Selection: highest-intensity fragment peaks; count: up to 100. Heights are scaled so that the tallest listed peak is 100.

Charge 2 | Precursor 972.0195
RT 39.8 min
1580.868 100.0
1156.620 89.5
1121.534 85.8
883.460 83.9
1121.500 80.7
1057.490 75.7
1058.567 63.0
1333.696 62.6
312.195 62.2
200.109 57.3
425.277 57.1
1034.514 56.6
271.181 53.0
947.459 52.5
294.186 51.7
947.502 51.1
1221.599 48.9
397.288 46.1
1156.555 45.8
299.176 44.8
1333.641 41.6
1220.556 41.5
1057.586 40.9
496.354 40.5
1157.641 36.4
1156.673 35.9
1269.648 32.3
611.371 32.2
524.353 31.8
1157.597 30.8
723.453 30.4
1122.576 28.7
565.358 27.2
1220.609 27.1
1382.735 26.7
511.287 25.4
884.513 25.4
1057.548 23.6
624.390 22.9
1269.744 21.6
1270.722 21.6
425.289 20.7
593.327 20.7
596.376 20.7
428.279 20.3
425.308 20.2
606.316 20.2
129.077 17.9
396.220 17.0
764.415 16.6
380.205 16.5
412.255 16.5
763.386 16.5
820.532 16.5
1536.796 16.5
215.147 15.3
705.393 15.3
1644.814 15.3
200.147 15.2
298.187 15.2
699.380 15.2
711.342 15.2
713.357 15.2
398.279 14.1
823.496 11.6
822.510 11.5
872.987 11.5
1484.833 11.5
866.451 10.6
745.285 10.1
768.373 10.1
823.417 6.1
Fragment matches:
763.386 → y7
947.459 → y9
1034.514 → y10
1121.534 → y11
1220.609 → y12
1333.696 → y13
200.109 → b3
299.176 → b4
396.220 → b5
723.453 → b8
822.510 → b9
699.380 → y7-CH4SO
1057.548 → y11-CH4SO
1156.620 → y12-CH4SO
1580.868 → y16-CH4SO
271.181 → a4
1157.641 → y12-CH4SO 13C
Candidates, best first: {"AGAVPTLIVSSPSAAEAVM(+15.99)R": 0.90}
Chemical formula: C83H143N23O28S
Share of listed intensity explained: 33%
Backbone bonds with an ion: 9 of 19
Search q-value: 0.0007
Neutral mass: 1942.024 Da

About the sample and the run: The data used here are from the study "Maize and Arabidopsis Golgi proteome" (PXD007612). Species listed for the study: Arabidopsis thaliana and Zea mays. The study compares the proteomes of ER and Golgi membranes isolated by flotation centrifugation from etiolated maize coleoptiles and young Arabidopsis leaves, focusing on cell wall synthesis enzymes. Maize Golgi membranes were further separated by free-flow electrophoresis into fractions to examine how the proteins are distributed across them. Proteins were subjected to digestion with trypsin. Measured on TripleTOF 5600.